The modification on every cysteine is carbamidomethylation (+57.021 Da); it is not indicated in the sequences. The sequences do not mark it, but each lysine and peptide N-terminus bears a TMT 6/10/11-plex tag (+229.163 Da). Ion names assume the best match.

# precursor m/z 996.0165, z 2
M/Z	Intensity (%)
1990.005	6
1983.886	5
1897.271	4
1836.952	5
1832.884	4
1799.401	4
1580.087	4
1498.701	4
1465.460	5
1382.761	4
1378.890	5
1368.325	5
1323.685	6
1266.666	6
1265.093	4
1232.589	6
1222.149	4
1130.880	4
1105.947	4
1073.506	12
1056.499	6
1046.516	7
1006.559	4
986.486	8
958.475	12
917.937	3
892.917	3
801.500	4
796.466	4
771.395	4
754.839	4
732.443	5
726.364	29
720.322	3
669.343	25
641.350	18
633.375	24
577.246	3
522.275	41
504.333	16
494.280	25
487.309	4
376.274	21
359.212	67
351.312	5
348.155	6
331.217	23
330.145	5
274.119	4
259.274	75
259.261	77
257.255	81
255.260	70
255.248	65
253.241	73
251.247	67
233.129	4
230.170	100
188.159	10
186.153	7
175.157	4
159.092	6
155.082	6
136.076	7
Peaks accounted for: imm. Y at 136.076, imm. W at 159.092, intact tag at 230.170, PYS-H2O internal at 330.145, a1 at 331.217, PYS internal at 348.155, b1 at 359.212, y1 at 376.274, y2-NH3 at 487.309, a2 at 494.280, y2 at 504.333, b2 at 522.275, y3 at 633.375, a3 at 641.350, b3 at 669.343, b4 at 726.364, y4 at 732.443, b6 at 986.486, b7 at 1073.506
Best candidate: EYFGPYSWVEQK
Probability correct: 99%
Calculated monoisotopic mass: 1990.0242 Da
Precursor error: -2.9 ppm
Taxon: Mytilus galloprovincialis
Residues whose order the peaks leave open: P5-Y6

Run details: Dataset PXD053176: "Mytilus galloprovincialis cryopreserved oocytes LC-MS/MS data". The biological source of the sample is Mytilus galloprovincialis. Sample details: material: oocytes; multiplexed conditions: seawater control, DMSO 1.5 M, ethylene glycol 1.5 M, each cryoprotectant with flash freezing or monitored slow freezing; fraction: 5. The digest was prepared with trypsin. These spectra were measured on LTQ Orbitrap Elite.